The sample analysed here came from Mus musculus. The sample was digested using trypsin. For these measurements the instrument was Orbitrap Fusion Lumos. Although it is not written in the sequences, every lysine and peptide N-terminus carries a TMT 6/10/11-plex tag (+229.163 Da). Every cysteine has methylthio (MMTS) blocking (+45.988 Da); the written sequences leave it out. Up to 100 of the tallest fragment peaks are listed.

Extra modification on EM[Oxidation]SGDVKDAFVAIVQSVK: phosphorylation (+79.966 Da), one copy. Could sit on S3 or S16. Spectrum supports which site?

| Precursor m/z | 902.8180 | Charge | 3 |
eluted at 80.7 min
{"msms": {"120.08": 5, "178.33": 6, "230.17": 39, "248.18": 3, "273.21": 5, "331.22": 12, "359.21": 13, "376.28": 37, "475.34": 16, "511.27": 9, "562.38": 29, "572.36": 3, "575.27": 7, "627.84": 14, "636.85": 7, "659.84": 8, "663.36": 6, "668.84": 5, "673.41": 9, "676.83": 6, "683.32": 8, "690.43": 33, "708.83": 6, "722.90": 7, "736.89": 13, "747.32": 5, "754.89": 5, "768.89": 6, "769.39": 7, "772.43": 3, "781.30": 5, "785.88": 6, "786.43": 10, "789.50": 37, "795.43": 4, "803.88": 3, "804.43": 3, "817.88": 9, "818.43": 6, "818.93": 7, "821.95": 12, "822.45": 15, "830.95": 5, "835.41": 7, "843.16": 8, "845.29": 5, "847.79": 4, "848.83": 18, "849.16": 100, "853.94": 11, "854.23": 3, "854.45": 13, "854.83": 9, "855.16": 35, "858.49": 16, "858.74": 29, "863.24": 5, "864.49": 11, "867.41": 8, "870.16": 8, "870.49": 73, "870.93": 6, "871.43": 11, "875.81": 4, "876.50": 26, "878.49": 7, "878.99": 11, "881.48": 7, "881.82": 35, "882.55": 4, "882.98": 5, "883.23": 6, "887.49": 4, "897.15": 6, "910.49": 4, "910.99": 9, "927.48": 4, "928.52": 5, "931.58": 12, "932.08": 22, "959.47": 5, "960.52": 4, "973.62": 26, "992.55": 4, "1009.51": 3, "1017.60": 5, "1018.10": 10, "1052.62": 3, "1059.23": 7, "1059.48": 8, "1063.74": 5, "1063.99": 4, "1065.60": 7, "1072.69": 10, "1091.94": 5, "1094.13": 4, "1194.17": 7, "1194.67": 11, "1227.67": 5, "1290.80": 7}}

For y3 at 562.38, y4 at 690.43 and y5 at 789.50, S3 gives a match and placement on S16 gives none. EM[Oxidation]S[Phospho]GDVKDAFVAIVQSVK, with S3 as the site.

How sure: very strong
Fragment matches: 120.08 [immonium F], 230.17 [cleaved tag], 331.22 [a1], 359.21 [b1], 376.28 [y1], 475.34 [y2], 562.38 [y3], 572.36 [int. DVK], 575.27 [b3-H3PO4], 659.84 [b8-H3PO4++], 673.41 [y4-NH3], 690.43 [y4], 708.83 [b8++], 747.32 [b5-H3PO4], 768.89 [b10-H3PO4++], 769.39 [b10-H3PO4++ isotope], 781.30 [b5-CH4SO], 789.50 [y5], 817.88 [b10++], 818.43 [b11-H3PO4++], 818.93 [b11-H3PO4++ isotope], 845.29 [b5], 853.94 [b12-H3PO4++], 854.45 [b12-H3PO4++ isotope], 867.41 [b11++], 870.16 [parent-H3PO4+++], 881.48 [parent-CH4SO+++], 897.15 [parent-NH3+++], 910.49 [b13-H3PO4++], 931.58 [y13++], 932.08 [y13++ isotope], 959.47 [b13++], 973.62 [y7], 1017.60 [y15++], 1018.10 [y15++ isotope], 1072.69 [y8], 1290.80 [y10]